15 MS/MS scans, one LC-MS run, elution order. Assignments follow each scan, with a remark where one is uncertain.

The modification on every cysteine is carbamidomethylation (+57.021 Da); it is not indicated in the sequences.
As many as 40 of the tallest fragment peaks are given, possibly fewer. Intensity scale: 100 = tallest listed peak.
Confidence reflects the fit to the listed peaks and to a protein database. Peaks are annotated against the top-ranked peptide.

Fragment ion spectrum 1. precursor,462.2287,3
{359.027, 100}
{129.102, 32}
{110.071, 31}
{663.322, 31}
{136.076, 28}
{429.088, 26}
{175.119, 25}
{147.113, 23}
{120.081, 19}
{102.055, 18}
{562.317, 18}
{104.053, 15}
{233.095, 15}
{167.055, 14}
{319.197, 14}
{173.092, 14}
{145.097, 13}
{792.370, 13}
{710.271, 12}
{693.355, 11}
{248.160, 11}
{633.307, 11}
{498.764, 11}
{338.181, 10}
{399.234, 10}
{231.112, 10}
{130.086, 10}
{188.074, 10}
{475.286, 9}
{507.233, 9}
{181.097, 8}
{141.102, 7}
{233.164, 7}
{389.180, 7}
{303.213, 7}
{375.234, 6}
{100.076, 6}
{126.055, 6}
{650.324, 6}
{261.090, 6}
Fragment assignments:
ion	m/z
y1 +K	147.113
y2 +T	248.160
y3 +A	319.197
y5 +GV	475.286
y6 +S	562.317
b7	710.271
y1-NH3	130.086
a2	129.102
immonium E	102.055
immonium H	110.071
Best match: VGDHEDGLSGVATK
Assignment confidence: high, 90%
Competing matches: nothing close
Calculated mass: 1383.6630 Da
Precursor error: +0.9 ppm
Share of listed intensity explained: 28%
Protein match: Starch-binding domain-containing protein 1 (stbd1, A0A671W389)
Position in protein: 466-479

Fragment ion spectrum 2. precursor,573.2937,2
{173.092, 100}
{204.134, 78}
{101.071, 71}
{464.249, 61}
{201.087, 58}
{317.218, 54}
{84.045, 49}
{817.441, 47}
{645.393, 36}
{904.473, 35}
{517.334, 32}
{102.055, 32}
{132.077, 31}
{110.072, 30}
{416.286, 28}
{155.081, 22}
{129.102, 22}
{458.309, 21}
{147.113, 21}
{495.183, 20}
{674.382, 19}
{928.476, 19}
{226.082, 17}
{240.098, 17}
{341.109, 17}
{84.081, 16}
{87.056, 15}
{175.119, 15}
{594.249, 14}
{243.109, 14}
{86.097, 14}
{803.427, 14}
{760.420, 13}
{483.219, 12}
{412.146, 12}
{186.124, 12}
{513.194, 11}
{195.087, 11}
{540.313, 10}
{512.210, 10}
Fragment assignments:
ion	m/z
y1 +K	147.113
y2 +G	204.134
y3 +L	317.218
y4 +V	416.286
y5 +T	517.334
y7 +GA	645.393
y8 +D	760.420
y9 +G	817.441
b2 +AE	201.087
y1-H2O	129.102
y2-H2O	186.124
y10-NH3	928.476
y10-H2O^2	464.249
a2	173.092
immonium E-H2O	84.045
immonium K-NH3	84.081
immonium L/I	86.097
immonium Q	101.071
immonium E	102.055
Best match: AEQGDGATVLGK
Assignment confidence: very high, 99%
Competing matches: nothing close
Calculated mass: 1144.5724 Da
Precursor error: +0.4 ppm
Share of listed intensity explained: 68%
Protein match: Dimethylglycine dehydrogenase, mitochondrial (DMGDH, A0A671VKX2)
Position in protein: 38-49
Likely interfering peptide: NQTETDAVIR, charge 2, m/z 573.79; its peaks: y1 175.119, b2 243.109, y4 458.309, y6 674.382, y7 803.427, y8 904.473

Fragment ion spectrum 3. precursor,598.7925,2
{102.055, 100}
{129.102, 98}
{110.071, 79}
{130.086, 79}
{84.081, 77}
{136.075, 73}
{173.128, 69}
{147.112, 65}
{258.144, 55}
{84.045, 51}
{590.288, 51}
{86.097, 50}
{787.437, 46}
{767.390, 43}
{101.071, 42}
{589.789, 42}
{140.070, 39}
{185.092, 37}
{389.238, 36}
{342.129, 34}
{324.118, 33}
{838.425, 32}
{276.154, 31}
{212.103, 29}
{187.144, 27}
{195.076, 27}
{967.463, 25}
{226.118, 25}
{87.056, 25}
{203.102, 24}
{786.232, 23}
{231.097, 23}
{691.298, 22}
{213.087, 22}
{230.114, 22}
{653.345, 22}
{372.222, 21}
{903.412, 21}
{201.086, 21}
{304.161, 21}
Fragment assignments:
ion	m/z
y1 +K	147.112
y2 +E	276.154
y3 +L	389.238
y5 +TY	653.345
y6 +N	767.390
y7 +A	838.425
y8 +E	967.463
b2 +QT	230.114
y1-H2O	129.102
y1-NH3	130.086
y2-H2O	258.144
b2-H2O	212.103
b2-NH3	213.087
b3-NH3	342.129
b8-H2O	903.412
a1	101.071
parent-H2O^2	589.789
int(EA)	201.086
int(TE-CO)	203.102
int(TE)	231.097
immonium E-H2O	84.045
immonium K-NH3	84.081
immonium L/I	86.097
immonium N	87.056
immonium E	102.055
immonium Y	136.075
parent-H2O^2+i	590.288
Best match: QTEANTYLEK
Assignment confidence: very high, 99%
Competing matches: nothing close
Calculated mass: 1195.5721 Da
Precursor error: -1.4 ppm
Share of listed intensity explained: 72%
Protein match: Proteasome subunit alpha type (LOC115597562, A0A671UPK0)
Position in protein: 172-181

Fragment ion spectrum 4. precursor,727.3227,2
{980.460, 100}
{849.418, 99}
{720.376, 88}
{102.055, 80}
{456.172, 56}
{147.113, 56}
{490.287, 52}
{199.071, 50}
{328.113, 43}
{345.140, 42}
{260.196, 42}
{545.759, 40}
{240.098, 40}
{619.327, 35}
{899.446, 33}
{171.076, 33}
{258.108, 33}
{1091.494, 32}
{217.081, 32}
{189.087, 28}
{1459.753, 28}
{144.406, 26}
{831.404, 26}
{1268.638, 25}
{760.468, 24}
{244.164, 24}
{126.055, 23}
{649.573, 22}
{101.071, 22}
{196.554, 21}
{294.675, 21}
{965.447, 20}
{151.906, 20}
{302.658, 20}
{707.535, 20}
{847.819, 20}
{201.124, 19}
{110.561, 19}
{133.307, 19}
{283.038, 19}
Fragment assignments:
ion	m/z
y1 +K	147.113
y2 +L	260.196
y4 +TE	490.287
y5 +E	619.327
y6 +T	720.376
y7 +E	849.418
y8 +M	980.460
b2 +ES	217.081
y7-H2O	831.404
y9-NH3	1091.494
y9-H2O^2	545.759
b2-H2O	199.071
b3-H2O	328.113
b4-H2O	456.172
a1	102.055
a2	189.087
int(EQ-H2O)	240.098
int(EQ)	258.108
int(SEQ)	345.140
immonium Q	101.071
Best match: ESEQMETETELK
Assignment confidence: very high, 99%
Competing matches: nothing close
Calculated mass: 1452.6290 Da
Precursor error: +1.3 ppm
Share of listed intensity explained: 69%
Protein match: 2',3'-cyclic-nucleotide 3'-phosphodiesterase (cnp, A0A671XM69)
Position in protein: 190-201

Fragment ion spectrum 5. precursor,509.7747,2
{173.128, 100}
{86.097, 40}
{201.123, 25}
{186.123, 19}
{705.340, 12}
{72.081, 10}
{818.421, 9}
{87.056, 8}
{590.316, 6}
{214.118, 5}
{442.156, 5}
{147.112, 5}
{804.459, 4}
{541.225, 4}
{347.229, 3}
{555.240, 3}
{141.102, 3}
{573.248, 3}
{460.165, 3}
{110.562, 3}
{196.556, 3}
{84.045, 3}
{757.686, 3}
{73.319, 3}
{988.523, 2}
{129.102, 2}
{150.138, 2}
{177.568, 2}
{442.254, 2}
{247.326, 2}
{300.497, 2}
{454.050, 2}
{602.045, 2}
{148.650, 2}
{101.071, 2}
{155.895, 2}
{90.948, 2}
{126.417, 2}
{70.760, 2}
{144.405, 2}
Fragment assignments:
ion	m/z
y1 +K	147.112
y3 +TV	347.229
y5 +EN	590.316
y6 +D	705.340
y7 +L	818.421
b2 +SL	201.123
y1-H2O	129.102
a2	173.128
int(DENT)	460.165
immonium V	72.081
immonium E-H2O	84.045
immonium L/I	86.097
immonium N	87.056
Best match: SLLDENTVK
Assignment confidence: very high, 99%
Competing matches: nothing close
Calculated mass: 1017.5342 Da
Precursor error: +0.6 ppm
Share of listed intensity explained: 71%
Protein match: Fibrinogen alpha chain (fga, A0A671UFZ0)
Position in protein: 116-124

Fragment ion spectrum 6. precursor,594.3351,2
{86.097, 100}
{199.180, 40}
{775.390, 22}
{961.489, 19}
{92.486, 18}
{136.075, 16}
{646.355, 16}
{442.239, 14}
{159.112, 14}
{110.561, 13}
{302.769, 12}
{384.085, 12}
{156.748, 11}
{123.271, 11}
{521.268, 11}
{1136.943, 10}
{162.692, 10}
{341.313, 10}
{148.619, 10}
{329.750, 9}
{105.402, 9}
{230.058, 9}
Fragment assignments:
ion	m/z
y7	646.355
y8 +E	775.390
y10 +SV	961.489
a2	199.180
immonium L/I	86.097
Best match: IISVEGNLASGK
Assignment confidence: high, 90%
Competing matches: nothing close
Calculated mass: 1186.6558 Da
Precursor error: -0.1 ppm
Share of listed intensity explained: 50%
Protein match: NADH dehydrogenase [ubiquinone] 1 alpha subcomplex subunit 10, mitochondrial (NDUFA10, A0A671Z2U1)
Position in protein: 59-70

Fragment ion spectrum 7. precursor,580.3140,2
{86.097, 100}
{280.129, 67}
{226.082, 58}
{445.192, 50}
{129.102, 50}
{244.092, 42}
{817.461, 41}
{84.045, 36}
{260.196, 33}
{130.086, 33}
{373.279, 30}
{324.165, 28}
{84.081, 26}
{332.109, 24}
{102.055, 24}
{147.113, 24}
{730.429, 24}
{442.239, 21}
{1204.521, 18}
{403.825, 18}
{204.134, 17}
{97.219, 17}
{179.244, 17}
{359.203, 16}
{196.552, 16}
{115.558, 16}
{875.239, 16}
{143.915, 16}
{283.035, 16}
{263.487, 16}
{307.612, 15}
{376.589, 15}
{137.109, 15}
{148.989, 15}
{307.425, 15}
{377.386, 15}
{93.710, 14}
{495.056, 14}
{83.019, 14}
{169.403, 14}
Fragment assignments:
ion	m/z
y1 +K	147.113
y2 +I	260.196
y3 +I	373.279
y6 +DEI	730.429
y7 +S	817.461
b2 +EN	244.092
y1-H2O	129.102
y1-NH3	130.086
b2-H2O	226.082
a1	102.055
int(SDE)	332.109
int(SDEI)	445.192
immonium E-H2O	84.045
immonium K-NH3	84.081
immonium L/I	86.097
Best match: ENVSDEIIIK
Assignment confidence: very high, 99%
Competing matches: nothing close
Calculated mass: 1158.6132 Da
Precursor error: +0.2 ppm
Share of listed intensity explained: 56%
Protein match: Leucine--tRNA ligase, cytoplasmic (LARS1, A0A671UWT6)
Position in protein: 131-140

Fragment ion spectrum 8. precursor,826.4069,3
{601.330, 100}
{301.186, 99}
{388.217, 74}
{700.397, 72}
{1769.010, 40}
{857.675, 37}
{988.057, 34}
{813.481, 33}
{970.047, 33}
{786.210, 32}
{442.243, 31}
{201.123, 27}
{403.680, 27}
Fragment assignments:
ion	m/z
y3 +PGK	301.186
y4 +S	388.217
y7 +GGV	601.330
y8 +V	700.397
y9 +L	813.481
int(SL)	201.123
Best match: QGTFHSQQSLDYGSQLVGGVSPGK
Assignment confidence: low, 60%
Competing matches: none of these, low, 40%

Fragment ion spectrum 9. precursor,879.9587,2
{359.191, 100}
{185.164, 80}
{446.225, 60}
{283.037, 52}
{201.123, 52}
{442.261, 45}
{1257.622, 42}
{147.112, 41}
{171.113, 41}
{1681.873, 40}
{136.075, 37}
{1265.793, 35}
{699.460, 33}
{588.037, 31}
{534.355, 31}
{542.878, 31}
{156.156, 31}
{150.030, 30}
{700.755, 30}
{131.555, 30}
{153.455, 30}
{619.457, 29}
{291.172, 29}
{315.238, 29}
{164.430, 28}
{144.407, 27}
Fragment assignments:
ion	m/z
y1 +K	147.112
y3 +PD	359.191
y4 +S	446.225
y11	1257.622
b2 +IS	201.123
immonium Y	136.075
Best match: ISLTSPHAMVIYSPDK
Assignment confidence: high, 90%
Competing matches: nothing close
Calculated mass: 1757.9022 Da
Precursor error: +0.4 ppm
Share of listed intensity explained: 32%
Protein match: Soluble scavenger receptor cysteine-rich domain-containing protein SSC5D (LOC115573554, A0A671VY82)
Position in protein: 1052-1067

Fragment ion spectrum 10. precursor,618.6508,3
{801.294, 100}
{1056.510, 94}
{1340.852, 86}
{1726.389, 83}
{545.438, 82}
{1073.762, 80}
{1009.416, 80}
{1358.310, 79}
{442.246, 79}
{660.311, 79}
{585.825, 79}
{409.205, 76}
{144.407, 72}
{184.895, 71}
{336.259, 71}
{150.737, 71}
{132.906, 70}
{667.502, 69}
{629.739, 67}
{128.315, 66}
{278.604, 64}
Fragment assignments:
ion	m/z
y3 +FDK	409.205
y5 +HN	660.311
y9	1056.510
Best match: IQLENVTPGLEHNFDK
Assignment confidence: low, 60%
Competing matches: none of these, low, 40%

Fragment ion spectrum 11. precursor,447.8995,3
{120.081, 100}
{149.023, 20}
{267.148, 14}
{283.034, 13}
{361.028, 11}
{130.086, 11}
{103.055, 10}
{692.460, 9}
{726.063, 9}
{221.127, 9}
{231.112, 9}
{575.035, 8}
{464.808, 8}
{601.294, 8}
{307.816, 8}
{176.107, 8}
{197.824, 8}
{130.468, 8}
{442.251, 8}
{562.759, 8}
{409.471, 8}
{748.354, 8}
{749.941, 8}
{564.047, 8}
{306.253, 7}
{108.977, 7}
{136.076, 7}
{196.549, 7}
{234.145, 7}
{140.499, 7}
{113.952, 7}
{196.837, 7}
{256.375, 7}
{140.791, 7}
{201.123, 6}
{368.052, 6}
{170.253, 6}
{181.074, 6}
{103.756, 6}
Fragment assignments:
ion	m/z
y2 +SK	234.145
y5 +HET	601.294
y6 +F	748.354
y1-NH3	130.086
a2	267.148
immonium F	120.081
Best match: FFVSLFHETSK
Assignment confidence: high, 90%
Competing matches: nothing close
Calculated mass: 1340.6765 Da
Precursor error: +0.1 ppm
Share of listed intensity explained: 35%
Protein match: Cytochrome P450, family 2, subfamily X, polypeptide 9 (LOC115586055, A0A671VMC7)
Position in protein: 200-210

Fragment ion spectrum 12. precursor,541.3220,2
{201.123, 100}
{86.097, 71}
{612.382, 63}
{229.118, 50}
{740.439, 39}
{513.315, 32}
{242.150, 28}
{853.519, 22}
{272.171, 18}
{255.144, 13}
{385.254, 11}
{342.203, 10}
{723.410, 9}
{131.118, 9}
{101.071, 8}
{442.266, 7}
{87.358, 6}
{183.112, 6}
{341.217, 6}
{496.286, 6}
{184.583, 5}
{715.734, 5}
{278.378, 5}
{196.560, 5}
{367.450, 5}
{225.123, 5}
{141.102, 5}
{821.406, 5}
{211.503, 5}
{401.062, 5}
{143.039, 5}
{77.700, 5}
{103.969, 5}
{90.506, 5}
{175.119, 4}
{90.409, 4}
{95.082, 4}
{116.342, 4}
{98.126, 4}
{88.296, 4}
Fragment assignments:
ion	m/z
y1 +R	175.119
y2 +P	272.171
y3 +L	385.254
y4 +Q	513.315
y5 +V	612.382
y6 +Q	740.439
y7 +L	853.519
b2 +DI	229.118
b3 +L	342.203
y2-NH3	255.144
y4-NH3	496.286
y6-NH3	723.410
a2	201.123
int(LQ)	242.150
int(LQV)	341.217
immonium L/I	86.097
immonium Q	101.071
Best match: DILQVQLPR
Assignment confidence: very high, 99%
Competing matches: nothing close
Calculated mass: 1080.6291 Da
Precursor error: +0.3 ppm
Share of listed intensity explained: 80%
Protein match: Probable imidazolonepropionase (AMDHD1, A0A671WWB4)
Position in protein: 206-214

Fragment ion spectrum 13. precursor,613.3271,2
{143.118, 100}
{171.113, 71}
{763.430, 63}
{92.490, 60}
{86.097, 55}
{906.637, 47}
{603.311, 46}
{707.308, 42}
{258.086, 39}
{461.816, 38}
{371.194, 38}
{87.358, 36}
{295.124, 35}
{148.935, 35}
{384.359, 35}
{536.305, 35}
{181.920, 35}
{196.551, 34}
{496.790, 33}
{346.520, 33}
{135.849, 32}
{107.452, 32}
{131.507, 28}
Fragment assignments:
ion	m/z
y4	536.305
y6 +VQ	763.430
b2 +VA	171.113
a2	143.118
int(QEL)	371.194
immonium L/I	86.097
Best match: VAEYVQELFK
Assignment confidence: high, 90%
Competing matches: nothing close
Calculated mass: 1224.6390 Da
Precursor error: +0.5 ppm
Share of listed intensity explained: 36%
Protein match: Zgc:152830 (zgc:152830, A0A671U9K6)
Position in protein: 196-205

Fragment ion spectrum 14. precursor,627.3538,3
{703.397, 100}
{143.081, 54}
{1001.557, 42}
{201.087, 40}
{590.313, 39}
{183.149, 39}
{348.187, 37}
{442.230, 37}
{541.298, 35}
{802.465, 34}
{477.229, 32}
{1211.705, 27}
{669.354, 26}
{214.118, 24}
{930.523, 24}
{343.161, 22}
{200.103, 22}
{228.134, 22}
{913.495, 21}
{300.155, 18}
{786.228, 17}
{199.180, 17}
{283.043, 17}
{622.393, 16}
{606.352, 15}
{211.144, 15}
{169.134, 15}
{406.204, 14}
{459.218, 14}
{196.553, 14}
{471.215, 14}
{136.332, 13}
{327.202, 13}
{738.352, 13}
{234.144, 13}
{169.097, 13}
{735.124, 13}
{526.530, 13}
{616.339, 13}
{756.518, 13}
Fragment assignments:
ion	m/z
y2 +SK	234.144
y3 +N	348.187
y4 +E	477.229
y5 +L	590.313
y6 +L	703.397
y7 +V	802.465
y8 +Q	930.523
y9 +A	1001.557
y11 +PL	1211.705
y11^2	606.352
b2 +AA	143.081
b3 +A	214.118
b4 +E	343.161
b5 +V	442.230
b6 +V	541.298
b7 +Q	669.354
y4-H2O	459.218
y8-NH3	913.495
int(PL-CO)	183.149
int(AQ)	200.103
int(AE)	201.087
int(PL)	211.144
int(VQ)	228.134
int(AEV)	300.155
int(VVQ)	327.202
int(PLAQVL)	622.393
Best match: AAAEVVQPLAQVLLENSK
Assignment confidence: very high, 99%
Competing matches: nothing close
Calculated mass: 1879.0415 Da
Precursor error: -1.0 ppm
Share of listed intensity explained: 80%
Protein match: Cysteine--tRNA ligase, cytoplasmic (CARS1, A0A671X7Q2)
Position in protein: 261-278

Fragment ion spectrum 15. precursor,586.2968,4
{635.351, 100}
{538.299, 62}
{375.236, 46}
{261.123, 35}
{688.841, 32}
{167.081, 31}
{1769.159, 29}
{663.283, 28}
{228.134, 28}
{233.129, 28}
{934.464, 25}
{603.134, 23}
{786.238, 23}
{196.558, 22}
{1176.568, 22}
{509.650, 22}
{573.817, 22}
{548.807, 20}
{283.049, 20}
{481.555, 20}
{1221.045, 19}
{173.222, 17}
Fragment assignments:
ion	m/z
y3 +LSR	375.236
y4 +Y	538.299
y5 +P	635.351
b2 +IN	228.134
b7	934.464
b9^2 +IV	573.817
b11^2 +DD	688.841
int(PY-CO)	233.129
int(PY)	261.123
Best match: INVFHWHIVDDPSFPYLSR
Assignment confidence: high, 90%
Competing matches: nothing close
Calculated mass: 2341.1644 Da
Precursor error: -2.7 ppm
Share of listed intensity explained: 56%
Protein match: Beta-hexosaminidase (HEXB, A0A671W3X0)
Position in protein: 226-244

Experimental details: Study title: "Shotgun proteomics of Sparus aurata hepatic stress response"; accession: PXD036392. Sample origin: Sparus aurata. Conditions of this sample: material: liver; trial: overcrowding; time: 54 days. Cleaved with trypsin. These spectra were measured on Q Exactive.